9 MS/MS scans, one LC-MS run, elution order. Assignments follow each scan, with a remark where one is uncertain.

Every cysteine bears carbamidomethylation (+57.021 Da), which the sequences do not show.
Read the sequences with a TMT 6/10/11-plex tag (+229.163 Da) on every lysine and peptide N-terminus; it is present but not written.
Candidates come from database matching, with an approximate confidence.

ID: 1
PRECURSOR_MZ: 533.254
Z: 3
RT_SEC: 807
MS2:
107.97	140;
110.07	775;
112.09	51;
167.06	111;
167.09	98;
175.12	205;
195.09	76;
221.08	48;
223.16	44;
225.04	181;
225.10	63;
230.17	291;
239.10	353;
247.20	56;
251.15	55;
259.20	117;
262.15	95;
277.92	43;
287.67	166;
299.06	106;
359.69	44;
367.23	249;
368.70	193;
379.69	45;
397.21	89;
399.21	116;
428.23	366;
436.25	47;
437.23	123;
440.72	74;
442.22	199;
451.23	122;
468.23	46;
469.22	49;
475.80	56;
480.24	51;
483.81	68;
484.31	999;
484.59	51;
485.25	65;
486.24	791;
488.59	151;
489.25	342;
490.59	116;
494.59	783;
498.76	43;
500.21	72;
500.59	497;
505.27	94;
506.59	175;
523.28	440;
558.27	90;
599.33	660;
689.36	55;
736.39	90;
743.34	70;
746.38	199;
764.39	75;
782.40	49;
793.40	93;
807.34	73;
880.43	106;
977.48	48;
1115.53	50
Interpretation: HS[+79.9663]SPSGHLSHSR
Certainty: 55%
Could also be: HSS[+79.9663]PSGHLSHSR (confidence 45%)
Protein match: Testis-expressed protein 2 (Tex2, Q6ZPJ0)
Peak identities (first sequence): y1+ at 175.12, y2+ at 262.15, y3+ at 399.21, y4+ at 486.24, y5+ at 599.33, y6+ at 736.39, y6++ at 368.70, y7+ at 793.40, y7++ at 397.21, y8+ at 880.43, y8++ at 440.72, y9+ at 977.48, y9++ at 489.25, b1+ at 367.23, b7++ at 500.21, y4-H2O+ at 468.23, y4-NH3+ at 469.22, y6-H2O++ at 359.69, y9-H2O++ at 480.24, b2-H3PO4+ at 436.25, b3-H3PO4+ at 523.28, b6-H3PO4+ at 764.39, b7-H3PO4++ at 451.23, precursor-H3PO4+++ at 500.59, int(GH-CO) at 167.09, int(GH) at 195.09, int(HL-CO) at 223.16, int(SH) at 225.10, int(HL) at 251.15, immonium H at 110.07, immonium R-NH3 at 112.09, whole tag at 230.17

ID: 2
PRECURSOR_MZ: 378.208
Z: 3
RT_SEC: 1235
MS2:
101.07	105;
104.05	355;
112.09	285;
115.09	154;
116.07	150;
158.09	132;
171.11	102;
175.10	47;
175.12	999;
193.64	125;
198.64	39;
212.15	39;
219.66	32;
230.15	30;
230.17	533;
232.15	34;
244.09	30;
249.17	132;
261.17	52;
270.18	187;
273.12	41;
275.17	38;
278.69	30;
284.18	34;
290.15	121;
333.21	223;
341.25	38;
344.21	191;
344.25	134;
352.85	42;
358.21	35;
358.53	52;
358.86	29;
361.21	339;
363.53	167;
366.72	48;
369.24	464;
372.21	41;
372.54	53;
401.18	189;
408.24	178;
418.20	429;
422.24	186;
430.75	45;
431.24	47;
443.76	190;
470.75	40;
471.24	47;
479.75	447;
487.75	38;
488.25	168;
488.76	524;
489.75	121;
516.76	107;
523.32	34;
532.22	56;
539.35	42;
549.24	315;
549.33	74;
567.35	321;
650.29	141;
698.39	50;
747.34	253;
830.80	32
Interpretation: RPTMQDR
Certainty: 99%
Could also be: none found
Bonds covered: 6 of 6; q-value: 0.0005; Protein match: Cytochrome P450 2C70 (Cyp2c70, Q91W64)
Peak identities: y1+ at 175.12, y2+ at 290.15, y3+ at 418.20, y4+ at 549.24, y5+ at 650.29, y6+ at 747.34, b1++ at 193.64, b4++ at 358.21, b5++ at 422.24, b6++ at 479.75, y1-NH3+ at 158.09, y2-NH3+ at 273.12, y3-NH3+ at 401.18, y4-NH3+ at 532.22, b3-NH3+ at 567.35, b3-NH3++ at 284.18, b4-NH3+ at 698.39, b6-H2O++ at 470.75, b6-NH3++ at 471.24, precursor-H2O+++ at 372.21, precursor-NH3+++ at 372.54, int(QD) at 244.09, immonium Q at 101.07, immonium M at 104.05, immonium R-NH3 at 112.09, whole tag at 230.17

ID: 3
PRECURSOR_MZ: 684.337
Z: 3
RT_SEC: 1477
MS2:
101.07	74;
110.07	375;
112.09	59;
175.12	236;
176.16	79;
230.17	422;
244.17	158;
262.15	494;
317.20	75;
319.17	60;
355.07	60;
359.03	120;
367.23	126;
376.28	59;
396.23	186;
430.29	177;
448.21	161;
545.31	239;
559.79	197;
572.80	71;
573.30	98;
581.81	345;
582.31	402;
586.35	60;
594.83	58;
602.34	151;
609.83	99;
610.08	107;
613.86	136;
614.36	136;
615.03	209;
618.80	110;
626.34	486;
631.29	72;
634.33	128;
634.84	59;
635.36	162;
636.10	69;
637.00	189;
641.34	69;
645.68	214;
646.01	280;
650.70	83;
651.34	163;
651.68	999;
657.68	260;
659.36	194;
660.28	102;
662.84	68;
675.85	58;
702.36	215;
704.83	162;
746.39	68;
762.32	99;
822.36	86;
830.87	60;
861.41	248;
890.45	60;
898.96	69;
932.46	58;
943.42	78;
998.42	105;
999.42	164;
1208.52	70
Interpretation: NTSTS[+79.9663]PHKPDEGSR
Certainty: 50%
Could also be: NTS[+79.9663]TSPHKPDEGSR (confidence 15%); NT[+79.9663]STSPHKPDEGSR (confidence 15%)
Protein match: Transcription factor SOX-6 (Sox6, P40645)
Peak identities (first sequence): y1+ at 175.12, y2+ at 262.15, y3+ at 319.17, y4+ at 448.21, y9++ at 626.34, b5-H3PO4+ at 702.36, precursor-H3PO4+++ at 651.68, immonium H at 110.07, immonium R-NH3 at 112.09, whole tag at 230.17

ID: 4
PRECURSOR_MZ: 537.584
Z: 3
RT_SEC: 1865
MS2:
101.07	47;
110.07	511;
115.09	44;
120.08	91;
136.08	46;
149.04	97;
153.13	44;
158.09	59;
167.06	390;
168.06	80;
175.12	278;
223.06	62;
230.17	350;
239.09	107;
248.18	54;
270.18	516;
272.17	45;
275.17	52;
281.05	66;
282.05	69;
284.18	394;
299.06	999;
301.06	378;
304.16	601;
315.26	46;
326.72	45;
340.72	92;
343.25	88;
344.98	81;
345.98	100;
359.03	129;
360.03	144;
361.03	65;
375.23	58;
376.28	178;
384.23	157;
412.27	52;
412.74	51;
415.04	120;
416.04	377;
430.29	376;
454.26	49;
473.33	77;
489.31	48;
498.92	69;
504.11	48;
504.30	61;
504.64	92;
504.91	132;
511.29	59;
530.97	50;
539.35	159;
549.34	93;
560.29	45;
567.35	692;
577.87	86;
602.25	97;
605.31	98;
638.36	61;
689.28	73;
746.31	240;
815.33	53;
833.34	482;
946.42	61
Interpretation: ISHLSGSGS[+79.9663]GDER
Certainty: 85%
Could also be: ISHLSGS[+79.9663]GSGDER (confidence 15%)
Bonds covered: 8 of 12; Protein match: RNA-binding protein 15 (Rbm15, Q0VBL3)
Peak identities (first sequence): y1+ at 175.12, y2+ at 304.16, b1+ at 343.25, b2+ at 430.29, b3+ at 567.35, b3++ at 284.18, b4++ at 340.72, b5++ at 384.23, b6++ at 412.74, y1-NH3+ at 158.09, y6-H3PO4+ at 602.25, y7-H3PO4+ at 689.28, y8-H3PO4+ at 746.31, y9-H3PO4+ at 833.34, y10-H3PO4+ at 946.42, b2-H2O+ at 412.27, b3-H2O+ at 549.34, b3-H2O++ at 275.17, b5-H2O++ at 375.23, b11-H3PO4++ at 605.31, a1+ at 315.26, a3+ at 539.35, int(GS[+79.9663]G) at 282.05, immonium H at 110.07, whole tag at 230.17

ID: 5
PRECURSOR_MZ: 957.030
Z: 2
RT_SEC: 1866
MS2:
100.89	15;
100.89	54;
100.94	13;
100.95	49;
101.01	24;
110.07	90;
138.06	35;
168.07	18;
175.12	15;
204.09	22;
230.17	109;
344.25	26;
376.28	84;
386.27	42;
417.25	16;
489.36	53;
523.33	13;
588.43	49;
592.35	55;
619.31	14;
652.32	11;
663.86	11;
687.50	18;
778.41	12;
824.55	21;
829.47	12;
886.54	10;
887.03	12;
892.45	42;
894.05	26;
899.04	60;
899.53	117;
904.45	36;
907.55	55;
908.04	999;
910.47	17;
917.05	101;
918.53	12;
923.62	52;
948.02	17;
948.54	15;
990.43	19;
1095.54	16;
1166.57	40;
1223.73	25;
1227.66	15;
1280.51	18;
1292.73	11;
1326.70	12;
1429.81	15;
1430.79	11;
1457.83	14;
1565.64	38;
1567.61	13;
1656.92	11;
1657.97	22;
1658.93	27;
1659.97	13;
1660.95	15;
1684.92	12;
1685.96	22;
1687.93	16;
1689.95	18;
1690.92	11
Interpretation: RHS[+79.9663]GQDVHVVLK
Certainty: 99%
Could also be: none found
Bonds covered: 9 of 11; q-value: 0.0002; Protein match: NSFL1 cofactor p47 (Nsfl1c, Q9CZ44)
Peak identities: y1+ at 376.28, y2+ at 489.36, y3+ at 588.43, y4+ at 687.50, y5+ at 824.55, y6+ at 923.62, y9+ at 1223.73, b1+ at 386.27, b2+ at 523.33, b6+ at 990.43, y11-H3PO4+ at 1429.81, b3-H3PO4+ at 592.35, b6-H3PO4+ at 892.45, b9-H3PO4+ at 1227.66, b10-H3PO4++ at 663.86, precursor-H3PO4++ at 908.04, precursor-H2O++ at 948.02, immonium H at 110.07, whole tag at 230.17

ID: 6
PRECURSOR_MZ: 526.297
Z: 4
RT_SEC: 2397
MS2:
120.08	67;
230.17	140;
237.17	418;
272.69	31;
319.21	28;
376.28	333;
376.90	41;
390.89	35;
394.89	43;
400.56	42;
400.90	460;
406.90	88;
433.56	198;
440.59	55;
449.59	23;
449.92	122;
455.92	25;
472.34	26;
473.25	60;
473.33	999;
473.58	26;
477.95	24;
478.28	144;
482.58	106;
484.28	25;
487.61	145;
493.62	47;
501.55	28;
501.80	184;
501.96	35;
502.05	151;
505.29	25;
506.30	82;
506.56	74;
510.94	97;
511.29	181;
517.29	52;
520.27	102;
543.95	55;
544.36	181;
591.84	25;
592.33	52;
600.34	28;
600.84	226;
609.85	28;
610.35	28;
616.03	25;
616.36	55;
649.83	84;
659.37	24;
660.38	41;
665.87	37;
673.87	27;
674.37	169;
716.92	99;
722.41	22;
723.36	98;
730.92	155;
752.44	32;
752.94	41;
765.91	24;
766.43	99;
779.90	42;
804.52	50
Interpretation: KSS[+79.9663]REGDFLAPK
Certainty: 55%
Could also be: KS[+79.9663]SREGDFLAPK (confidence 40%)
Protein match: Carbohydrate-responsive element-binding protein (Mlxipl, Q99MZ3)
Peak identities (first sequence): y1+ at 376.28, y2+ at 473.33, y2++ at 237.17, y3+ at 544.36, y3++ at 272.69, y5+ at 804.52, b7++ at 649.83, b7+++ at 433.56, b8++ at 723.36, b8+++ at 482.58, b9++ at 779.90, b9+++ at 520.27, b10+++ at 543.95, y10-H3PO4++ at 665.87, b7-H3PO4++ at 600.84, b8-H3PO4++ at 674.37, b9-H3PO4++ at 730.92, b10-H3PO4++ at 766.43, precursor-H3PO4++++ at 501.80, immonium F at 120.08, whole tag at 230.17, precursor-H3PO4++++ 13C at 502.05

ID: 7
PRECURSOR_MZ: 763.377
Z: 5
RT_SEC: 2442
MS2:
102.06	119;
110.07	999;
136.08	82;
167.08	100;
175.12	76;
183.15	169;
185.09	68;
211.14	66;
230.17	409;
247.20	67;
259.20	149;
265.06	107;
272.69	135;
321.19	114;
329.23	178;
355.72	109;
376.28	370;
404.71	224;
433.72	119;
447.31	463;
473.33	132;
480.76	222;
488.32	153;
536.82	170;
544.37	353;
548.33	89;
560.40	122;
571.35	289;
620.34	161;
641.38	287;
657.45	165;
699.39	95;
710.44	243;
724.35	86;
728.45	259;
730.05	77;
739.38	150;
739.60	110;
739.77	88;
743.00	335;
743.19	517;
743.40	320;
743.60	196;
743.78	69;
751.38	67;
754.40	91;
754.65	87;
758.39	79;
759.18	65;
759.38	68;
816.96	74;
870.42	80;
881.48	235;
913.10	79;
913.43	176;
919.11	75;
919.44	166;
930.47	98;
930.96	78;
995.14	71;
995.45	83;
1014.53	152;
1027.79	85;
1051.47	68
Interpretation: RPFTNDHSLDEGM[+15.9949]GLVHSNTATEHIPS[+79.9663]PAK
Certainty: 50%
Could also be: none found
Peak identities: y1+ at 376.28, y2+ at 447.31, y3+ at 544.37, y3++ at 272.69, y5++ at 404.71, b6++ at 480.76, b23+++ at 919.11, y5-H3PO4+ at 710.44, y5-H3PO4++ at 355.72, precursor-H3PO4^5 at 743.78, immonium E at 102.06, immonium H at 110.07, whole tag at 230.17, b23+++ 13C at 919.44

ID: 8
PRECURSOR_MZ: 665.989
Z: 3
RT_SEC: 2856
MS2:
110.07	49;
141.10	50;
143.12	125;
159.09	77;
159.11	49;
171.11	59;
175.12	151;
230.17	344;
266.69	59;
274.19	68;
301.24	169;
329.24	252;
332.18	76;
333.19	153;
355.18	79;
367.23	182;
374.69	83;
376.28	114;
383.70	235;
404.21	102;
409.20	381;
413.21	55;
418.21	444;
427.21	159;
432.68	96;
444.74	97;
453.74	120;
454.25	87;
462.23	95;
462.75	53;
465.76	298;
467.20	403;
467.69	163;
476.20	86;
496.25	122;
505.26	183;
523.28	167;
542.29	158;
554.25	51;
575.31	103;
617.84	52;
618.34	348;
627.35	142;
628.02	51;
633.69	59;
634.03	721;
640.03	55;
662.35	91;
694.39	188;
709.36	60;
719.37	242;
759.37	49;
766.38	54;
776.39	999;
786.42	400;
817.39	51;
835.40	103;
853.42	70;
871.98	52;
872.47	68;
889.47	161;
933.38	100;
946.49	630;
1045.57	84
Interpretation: HSS[+79.9663]WGSVGLGGSLEASR
Certainty: 75%
Could also be: HS[+79.9663]SWGSVGLGGSLEASR (confidence 20%)
Protein match: Starch-binding domain-containing protein 1 (Stbd1, Q8C7E7)
Peak identities (first sequence): y1+ at 175.12, y3+ at 333.19, y4+ at 462.23, y5+ at 575.31, y6+ at 662.35, y7+ at 719.37, y8+ at 776.39, y9+ at 889.47, y10+ at 946.49, y11+ at 1045.57, y11++ at 523.28, b1+ at 367.23, b5++ at 432.68, b6++ at 476.20, b8++ at 554.25, y8-NH3+ at 759.37, b4-H3PO4+ at 709.36, b4-H3PO4++ at 355.18, b5-H3PO4+ at 766.38, b5-H3PO4++ at 383.70, b6-H3PO4+ at 853.42, b6-H2O+ at 933.38, b6-H3PO4++ at 427.21, b6-H2O++ at 467.20, b8-H3PO4++ at 505.26, int(GL-CO) at 143.12, int(GL) at 171.11, immonium H at 110.07, immonium W at 159.09, whole tag at 230.17

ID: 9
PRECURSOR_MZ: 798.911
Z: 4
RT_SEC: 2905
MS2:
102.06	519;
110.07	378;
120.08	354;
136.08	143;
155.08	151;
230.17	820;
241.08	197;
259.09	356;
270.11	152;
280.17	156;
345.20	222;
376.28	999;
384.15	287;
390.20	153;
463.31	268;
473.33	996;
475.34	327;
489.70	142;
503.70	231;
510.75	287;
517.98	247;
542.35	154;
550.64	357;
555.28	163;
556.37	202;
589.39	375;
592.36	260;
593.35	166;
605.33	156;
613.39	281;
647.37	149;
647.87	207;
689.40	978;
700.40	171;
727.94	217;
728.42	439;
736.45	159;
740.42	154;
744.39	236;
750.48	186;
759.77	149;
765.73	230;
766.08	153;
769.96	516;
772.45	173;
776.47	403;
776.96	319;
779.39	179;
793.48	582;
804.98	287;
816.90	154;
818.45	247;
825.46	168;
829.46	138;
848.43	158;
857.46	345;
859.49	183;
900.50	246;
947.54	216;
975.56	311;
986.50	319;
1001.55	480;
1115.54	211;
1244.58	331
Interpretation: LQAADEEEELEGPPSYKPPT[+79.9663]PK
Certainty: 98%
Could also be: none found
Bonds covered: 10 of 21; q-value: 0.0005; Protein match: Nectin-2 (Nectin2, P32507)
Peak identities: y1+ at 376.28, y2+ at 473.33, y10++ at 825.46, y10+++ at 550.64, b3+ at 542.35, b4+ at 613.39, b5+ at 728.42, b6+ at 857.46, b7+ at 986.50, b8+ at 1115.54, b9+ at 1244.58, y3-H3PO4+ at 556.37, y5-H3PO4+ at 750.48, y9-H3PO4++ at 727.94, y10-H3PO4++ at 776.47, y11-H3PO4++ at 804.98, a6+ at 829.46, immonium E at 102.06, immonium Y at 136.08, whole tag at 230.17

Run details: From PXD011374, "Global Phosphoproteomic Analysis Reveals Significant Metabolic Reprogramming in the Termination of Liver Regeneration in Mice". Sample origin: Mus musculus. Experimental condition: material: liver; extract: phosphopeptides (IMAC enrichment). For digestion, trypsin was used. Fragmentation: HCD; instrument: Q Exactive Plus.